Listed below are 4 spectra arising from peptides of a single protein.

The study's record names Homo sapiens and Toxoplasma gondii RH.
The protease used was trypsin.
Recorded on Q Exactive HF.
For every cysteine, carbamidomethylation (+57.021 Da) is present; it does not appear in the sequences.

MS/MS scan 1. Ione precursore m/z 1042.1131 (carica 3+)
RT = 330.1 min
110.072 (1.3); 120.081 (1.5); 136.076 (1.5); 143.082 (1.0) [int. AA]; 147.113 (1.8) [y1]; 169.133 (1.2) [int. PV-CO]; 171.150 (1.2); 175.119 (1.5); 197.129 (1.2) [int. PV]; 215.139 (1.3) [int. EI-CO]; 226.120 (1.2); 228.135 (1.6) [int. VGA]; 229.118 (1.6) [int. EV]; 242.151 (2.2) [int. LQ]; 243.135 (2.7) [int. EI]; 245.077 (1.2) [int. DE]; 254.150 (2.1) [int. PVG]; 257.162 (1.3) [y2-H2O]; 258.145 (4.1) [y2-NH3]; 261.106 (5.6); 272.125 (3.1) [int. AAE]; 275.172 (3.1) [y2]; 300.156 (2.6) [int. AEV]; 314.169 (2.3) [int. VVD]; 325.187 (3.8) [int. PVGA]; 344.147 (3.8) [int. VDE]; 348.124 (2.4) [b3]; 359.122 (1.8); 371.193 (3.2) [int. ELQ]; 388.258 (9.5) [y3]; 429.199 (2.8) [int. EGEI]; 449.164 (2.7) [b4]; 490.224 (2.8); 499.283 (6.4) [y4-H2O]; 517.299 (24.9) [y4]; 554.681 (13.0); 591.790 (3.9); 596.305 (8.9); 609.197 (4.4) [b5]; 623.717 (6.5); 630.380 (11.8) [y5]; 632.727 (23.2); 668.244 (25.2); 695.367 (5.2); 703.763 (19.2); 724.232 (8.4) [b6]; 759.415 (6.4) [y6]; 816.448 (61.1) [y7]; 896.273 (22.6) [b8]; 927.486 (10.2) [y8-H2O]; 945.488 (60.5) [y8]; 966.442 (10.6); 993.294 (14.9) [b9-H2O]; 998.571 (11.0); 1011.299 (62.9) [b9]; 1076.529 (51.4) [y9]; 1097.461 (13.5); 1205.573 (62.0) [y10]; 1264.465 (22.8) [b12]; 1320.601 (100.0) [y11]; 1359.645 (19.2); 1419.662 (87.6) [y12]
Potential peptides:
- AEM[Oxidation]TCDGDDPVGAAAEVVDEMEGEIELQK 0.99

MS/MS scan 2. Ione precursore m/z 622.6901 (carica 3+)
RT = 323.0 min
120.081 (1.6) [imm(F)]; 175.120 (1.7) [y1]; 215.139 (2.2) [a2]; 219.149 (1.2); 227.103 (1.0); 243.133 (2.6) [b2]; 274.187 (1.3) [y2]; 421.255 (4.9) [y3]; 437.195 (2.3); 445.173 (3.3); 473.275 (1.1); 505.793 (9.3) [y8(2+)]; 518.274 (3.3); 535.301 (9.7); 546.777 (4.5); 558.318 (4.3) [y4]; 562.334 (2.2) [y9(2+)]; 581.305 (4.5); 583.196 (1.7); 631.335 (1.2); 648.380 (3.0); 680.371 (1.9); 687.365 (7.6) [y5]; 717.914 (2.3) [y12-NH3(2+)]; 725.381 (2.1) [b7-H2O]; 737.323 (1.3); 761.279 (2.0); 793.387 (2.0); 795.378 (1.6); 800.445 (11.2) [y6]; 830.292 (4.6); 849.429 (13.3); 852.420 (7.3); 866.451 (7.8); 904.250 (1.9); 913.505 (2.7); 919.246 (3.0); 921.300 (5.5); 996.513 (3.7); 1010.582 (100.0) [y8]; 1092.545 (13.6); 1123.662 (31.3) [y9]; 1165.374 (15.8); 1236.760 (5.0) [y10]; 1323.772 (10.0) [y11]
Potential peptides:
- IETAQSILPILEHFVR 0.99

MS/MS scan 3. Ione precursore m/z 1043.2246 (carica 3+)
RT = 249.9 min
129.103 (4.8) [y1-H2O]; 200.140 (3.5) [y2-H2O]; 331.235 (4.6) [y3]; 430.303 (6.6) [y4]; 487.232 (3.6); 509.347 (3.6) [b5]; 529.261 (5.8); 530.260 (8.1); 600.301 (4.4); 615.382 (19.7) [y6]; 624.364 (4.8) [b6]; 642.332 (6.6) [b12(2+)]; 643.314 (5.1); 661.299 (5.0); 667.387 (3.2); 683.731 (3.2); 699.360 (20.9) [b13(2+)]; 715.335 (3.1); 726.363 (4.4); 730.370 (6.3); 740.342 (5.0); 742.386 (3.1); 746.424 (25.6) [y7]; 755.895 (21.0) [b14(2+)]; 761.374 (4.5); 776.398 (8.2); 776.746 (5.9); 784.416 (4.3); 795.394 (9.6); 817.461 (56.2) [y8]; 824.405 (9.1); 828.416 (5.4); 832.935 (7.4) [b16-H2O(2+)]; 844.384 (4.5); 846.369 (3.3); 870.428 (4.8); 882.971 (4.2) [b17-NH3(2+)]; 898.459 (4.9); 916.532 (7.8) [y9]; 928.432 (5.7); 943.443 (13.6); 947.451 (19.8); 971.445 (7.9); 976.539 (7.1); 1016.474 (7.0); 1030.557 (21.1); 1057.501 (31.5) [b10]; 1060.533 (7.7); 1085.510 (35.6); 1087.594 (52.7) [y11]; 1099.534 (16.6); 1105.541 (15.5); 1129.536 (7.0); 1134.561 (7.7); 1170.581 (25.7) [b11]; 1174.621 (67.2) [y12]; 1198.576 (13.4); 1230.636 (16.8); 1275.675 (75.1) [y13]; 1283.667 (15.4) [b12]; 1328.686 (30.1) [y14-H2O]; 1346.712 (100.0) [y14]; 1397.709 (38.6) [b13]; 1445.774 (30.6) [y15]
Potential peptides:
- LAKPVDGM[Oxidation]NDLLNIATVATSGNVAMGQVIAK 0.99

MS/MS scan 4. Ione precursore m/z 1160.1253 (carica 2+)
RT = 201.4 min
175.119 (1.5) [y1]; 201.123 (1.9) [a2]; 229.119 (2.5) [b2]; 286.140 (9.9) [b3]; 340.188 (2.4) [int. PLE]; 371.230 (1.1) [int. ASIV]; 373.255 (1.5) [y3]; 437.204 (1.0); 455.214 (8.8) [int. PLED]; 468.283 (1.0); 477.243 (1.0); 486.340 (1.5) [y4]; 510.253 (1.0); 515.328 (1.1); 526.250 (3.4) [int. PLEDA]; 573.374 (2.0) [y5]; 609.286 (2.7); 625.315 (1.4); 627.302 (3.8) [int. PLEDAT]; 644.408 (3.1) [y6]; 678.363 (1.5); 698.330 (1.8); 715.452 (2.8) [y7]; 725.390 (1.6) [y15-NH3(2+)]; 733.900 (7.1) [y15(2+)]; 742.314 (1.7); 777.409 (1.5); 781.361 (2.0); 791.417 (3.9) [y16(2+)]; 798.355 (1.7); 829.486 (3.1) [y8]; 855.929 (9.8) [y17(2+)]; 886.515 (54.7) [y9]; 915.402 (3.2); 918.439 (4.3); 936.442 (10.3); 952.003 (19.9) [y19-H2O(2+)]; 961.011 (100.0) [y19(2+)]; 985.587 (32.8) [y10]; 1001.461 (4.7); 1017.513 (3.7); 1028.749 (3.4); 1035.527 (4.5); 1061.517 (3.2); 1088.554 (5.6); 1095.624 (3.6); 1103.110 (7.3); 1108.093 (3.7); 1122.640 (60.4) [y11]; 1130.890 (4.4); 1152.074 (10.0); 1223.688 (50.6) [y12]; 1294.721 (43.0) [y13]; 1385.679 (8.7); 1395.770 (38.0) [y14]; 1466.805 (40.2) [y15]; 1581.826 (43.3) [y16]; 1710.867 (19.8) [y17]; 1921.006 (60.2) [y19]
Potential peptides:
- DLGLPLEDATATHVGNAASIVVR 0.99

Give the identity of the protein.
Putative chaperonin cpn60 (BN1205_090700, B6KFE8, Toxoplasma gondii).

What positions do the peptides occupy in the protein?
LAKPVDGMNDLLNIATVATSGNVAMGQVIAK (227-257), IETAQSILPILEHFVR (320-335), DLGLPLEDATATHVGNAASIVVR (397-419), AEMTCDGDDPVGAAAEVVDEMEGEIELQK (534-562).

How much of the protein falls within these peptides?
The protein has 667 residues and they cover 99 of them (15%).